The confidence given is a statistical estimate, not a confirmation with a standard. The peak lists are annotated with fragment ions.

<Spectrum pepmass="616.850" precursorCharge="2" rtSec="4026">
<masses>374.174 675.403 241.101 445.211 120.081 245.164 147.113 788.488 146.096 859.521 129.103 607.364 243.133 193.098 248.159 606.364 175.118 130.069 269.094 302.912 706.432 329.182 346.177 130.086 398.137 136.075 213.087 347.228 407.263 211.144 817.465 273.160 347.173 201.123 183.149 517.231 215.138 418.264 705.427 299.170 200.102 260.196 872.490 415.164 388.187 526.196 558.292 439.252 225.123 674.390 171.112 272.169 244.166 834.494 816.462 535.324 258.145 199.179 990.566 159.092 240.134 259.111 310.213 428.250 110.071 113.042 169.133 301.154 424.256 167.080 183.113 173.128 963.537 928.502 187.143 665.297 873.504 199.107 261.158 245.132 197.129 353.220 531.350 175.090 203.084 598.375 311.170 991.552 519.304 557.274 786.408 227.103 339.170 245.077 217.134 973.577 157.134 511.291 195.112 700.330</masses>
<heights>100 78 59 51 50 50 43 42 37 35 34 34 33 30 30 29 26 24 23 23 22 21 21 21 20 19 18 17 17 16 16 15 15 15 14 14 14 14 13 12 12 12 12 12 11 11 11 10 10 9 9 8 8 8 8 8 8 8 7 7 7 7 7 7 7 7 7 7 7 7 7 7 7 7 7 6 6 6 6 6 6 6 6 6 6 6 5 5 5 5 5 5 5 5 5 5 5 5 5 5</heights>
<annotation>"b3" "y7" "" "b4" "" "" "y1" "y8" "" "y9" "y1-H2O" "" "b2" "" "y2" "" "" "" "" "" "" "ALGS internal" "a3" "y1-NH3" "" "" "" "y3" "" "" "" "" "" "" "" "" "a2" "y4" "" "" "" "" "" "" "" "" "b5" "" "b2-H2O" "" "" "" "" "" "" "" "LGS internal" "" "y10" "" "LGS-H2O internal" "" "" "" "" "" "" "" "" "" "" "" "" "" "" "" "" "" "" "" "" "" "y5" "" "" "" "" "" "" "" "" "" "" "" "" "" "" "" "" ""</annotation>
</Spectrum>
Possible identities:
* [Formyl]-TLMALGSLAVTK [probable]
Mods: formylation on the N-terminus
Calculated monoisotopic mass: 1231.6846 Da
Intensity explained: 38%
Bonds covered: 9 of 11
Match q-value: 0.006
From protein: Transgelin (TAGLN, Q01995)
Species: Homo sapiens

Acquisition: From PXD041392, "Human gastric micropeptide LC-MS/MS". The sample under study is from Homo sapiens. Experimental condition: extract: 3-10 kDa ultrafiltration fraction. Proteins were digested with trypsin. Note that the data were acquired on Orbitrap Fusion Lumos with HCD fragmentation.